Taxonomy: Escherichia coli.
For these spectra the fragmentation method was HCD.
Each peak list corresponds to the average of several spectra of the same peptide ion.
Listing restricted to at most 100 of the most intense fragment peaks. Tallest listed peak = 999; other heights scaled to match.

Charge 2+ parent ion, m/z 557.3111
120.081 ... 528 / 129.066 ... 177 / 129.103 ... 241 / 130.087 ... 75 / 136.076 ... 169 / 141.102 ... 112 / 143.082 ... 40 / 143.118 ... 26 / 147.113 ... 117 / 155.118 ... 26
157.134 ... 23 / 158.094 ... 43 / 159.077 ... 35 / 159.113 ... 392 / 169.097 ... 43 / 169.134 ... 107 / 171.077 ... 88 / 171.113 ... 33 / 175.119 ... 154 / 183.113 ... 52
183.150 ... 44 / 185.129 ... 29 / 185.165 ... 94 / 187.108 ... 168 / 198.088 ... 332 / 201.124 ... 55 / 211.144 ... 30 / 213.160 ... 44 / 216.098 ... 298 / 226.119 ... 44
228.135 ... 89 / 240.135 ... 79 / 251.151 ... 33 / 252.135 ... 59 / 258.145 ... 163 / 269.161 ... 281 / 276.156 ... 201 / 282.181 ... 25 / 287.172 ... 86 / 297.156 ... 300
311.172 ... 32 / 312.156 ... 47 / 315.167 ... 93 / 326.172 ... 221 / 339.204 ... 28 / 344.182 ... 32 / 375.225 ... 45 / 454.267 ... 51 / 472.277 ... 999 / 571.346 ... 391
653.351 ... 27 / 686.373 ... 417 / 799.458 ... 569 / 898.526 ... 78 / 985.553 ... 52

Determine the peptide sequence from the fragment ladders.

From precursor m/z 557.3111 and charge 2+, the neutral mass comes to 1112.608 Da.

y series, C-terminal residue first, counted from water plus a proton (19.018):
y1 147.113: +128.095 = K
y2 276.156: +129.043 = E
y3 375.225: +99.069 = V
y4 472.277: +97.052 = P
y5 571.346: +99.069 = V
y6 686.373: +115.027 = D
y7 799.458: +113.085 = L/I
y8 898.526: +99.068 = V
y9 985.553: +87.027 = S
Spacing between the final y ion and MH+: 128.06 = a gap that may be Q, or A + G (this step gives no order)

Stepping through the b ions from the N-terminus, beginning from a proton (1.007):
b ion 129.066: +128.059 = a gap that may be Q, or A + G (this step gives no order)
b ion 216.098: +87.032 = S
b ion 315.167: +99.069 = V

These singly charged ions give only part of the sequence: [128.059 Da]SVLDVPVEK. Read L as L or I.

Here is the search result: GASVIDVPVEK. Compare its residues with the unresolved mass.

Gap 128.059 -> GA (128.059)
Whole peptide: calculated 1112.608 Da, measured 1112.608.

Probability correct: 0.99
Peak annotations: {"b2": 129.066, "y1-H2O": 129.103, "y1-NH3": 130.087, "y1": 147.113, "int(AS)": 159.077, "int(SV-CO)": 159.113, "int(SV-H2O)": 169.097, "int(VI-CO)": 185.165, "int(SV)": 187.108, "b3-H2O": 198.088, "int(VI)": 213.160, "b3": 216.098, "y2-H2O": 258.145, "y2": 276.156, "a4": 287.172, "b4-H2O": 297.156, "int(DVP)": 312.156, "b4": 315.167, "int(PVE)": 326.172, "y3": 375.225, "y4-H2O": 454.267, "y4": 472.277, "y5": 571.346, "y6": 686.373, "y7": 799.458, "y8": 898.526, "y9": 985.553}